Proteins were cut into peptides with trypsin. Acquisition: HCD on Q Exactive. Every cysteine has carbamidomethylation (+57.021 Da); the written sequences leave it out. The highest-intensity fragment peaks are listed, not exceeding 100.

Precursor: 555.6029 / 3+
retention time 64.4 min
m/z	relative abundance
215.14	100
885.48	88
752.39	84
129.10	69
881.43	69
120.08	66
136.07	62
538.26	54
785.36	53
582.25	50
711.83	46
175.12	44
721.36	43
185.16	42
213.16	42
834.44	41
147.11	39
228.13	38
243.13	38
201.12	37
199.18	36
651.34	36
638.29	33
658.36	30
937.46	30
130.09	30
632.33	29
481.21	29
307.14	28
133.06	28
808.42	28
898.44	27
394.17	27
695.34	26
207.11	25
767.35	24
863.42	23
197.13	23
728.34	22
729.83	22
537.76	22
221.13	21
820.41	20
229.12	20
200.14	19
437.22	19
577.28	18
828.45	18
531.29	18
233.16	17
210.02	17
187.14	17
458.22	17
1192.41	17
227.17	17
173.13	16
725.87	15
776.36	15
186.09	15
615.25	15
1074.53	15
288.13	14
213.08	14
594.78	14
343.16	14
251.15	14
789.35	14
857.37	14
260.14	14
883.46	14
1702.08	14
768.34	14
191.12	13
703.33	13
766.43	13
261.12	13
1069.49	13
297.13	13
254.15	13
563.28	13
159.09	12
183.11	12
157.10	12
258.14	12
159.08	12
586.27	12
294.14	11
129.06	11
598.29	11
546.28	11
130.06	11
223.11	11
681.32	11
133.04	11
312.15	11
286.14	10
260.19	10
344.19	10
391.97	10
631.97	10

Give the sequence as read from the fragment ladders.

At charge 3+, a precursor m/z of 555.6029 gives a neutral mass of 1663.787 Da.

Take water plus a proton (19.018) as the start and read the y series from the C-terminus:
y1 147.11: +128.09 = K
y2 307.14: +160.03 = C(+57.02)
y3 394.17: +87.03 = S
y4 481.21: +87.04 = S
y5 582.25: +101.04 = T
y6 695.34: +113.09 = L/I
y7 808.42: +113.08 = L/I
y8 937.46: +129.04 = E
y9 1074.53: +137.07 = H
From: last y ion; to: whole peptide (MH+); difference: 590.26 = a gap, not read here

Start at 1.007 (a proton) and follow the b series from the N-terminus:
b2 243.13: +242.12 = possibly E + L/I, or K + N
b ion 728.34: +485.21 = a gap, not read here
b ion 857.37: +129.03 = E

b 243.13 plus y 1074.53 differs from the neutral mass plus two protons by 348.14 = a gap, not read here

Combined: (242.12 Da)(348.14 Da)HELLTSSCK. These steps give only the mass of each gap. L = Leu or Ile.

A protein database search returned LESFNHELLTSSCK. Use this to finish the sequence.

LE accounts for the 242.12 gap (calc. 242.127).
SFN accounts for the 348.14 gap (calc. 348.143).
The peptide's calculated mass is 1663.788 Da.

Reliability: 99%
Identified fragments:
147.11 → y1
307.14 → y2
394.17 → y3
481.21 → y4
582.25 → y5
695.34 → y6
808.42 → y7
937.46 → y8
1074.53 → y9
537.76 → y9++
594.78 → y10++
711.83 → y12++
776.36 → y13++
243.13 → b2
728.34 → b6
857.37 → b7
129.10 → y1-H2O
130.09 → y1-NH3
586.27 → y10-NH3++
703.33 → y12-NH3++
767.35 → y13-H2O++
312.15 → b3-H2O
215.14 → a2
120.08 → F immonium
133.04 → C(cam) immonium